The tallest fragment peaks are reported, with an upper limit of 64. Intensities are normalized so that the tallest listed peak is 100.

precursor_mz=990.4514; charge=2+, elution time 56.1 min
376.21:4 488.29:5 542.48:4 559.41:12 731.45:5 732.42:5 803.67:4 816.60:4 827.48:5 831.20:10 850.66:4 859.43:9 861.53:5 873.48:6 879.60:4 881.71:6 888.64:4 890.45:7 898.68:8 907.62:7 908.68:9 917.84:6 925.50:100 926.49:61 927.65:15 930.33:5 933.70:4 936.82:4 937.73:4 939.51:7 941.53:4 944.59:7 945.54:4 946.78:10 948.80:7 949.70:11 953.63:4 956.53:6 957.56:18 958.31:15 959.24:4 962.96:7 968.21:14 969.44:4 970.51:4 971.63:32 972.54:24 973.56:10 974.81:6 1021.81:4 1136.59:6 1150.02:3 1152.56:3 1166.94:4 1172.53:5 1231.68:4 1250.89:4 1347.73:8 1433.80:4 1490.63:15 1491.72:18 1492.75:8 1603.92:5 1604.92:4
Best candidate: N[Deamidated]M[Oxidation]LLGSDLEQMGDAELAR
Probability: 65%
Alternative assignments: N[Deamidated]MLLGSDLEQM[Oxidation]GDAELAR, 5%
Too few site-determining ions to place the modification firmly.
Neutral mass: 1978.888 Da
Ion assignments, taking the likeliest candidate: y14 (1491.72) | y5 (559.41) | y16^2 (859.43) | y12 (1347.73) | y4 (488.29) | b8 (861.53) | y5-NH3 (542.48) | b3 (376.21) | b11-H2O (1231.68)

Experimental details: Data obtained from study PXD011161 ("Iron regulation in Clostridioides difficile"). The origin of the sample is Clostridioides difficile 050-P50-2011. Experimental condition: material: cells (cytoplasmic proteome); genotype: wild type; treatment: low iron; dose: 0.2 µM iron; time: exponential growth phase; medium: Clostridium difficile minimal medium (CDMM). Proteolysis was carried out with trypsin. Data were collected with CID fragmentation on LTQ Orbitrap Elite. Low-resolution MS/MS; allow 0.5 m/z on fragment masses.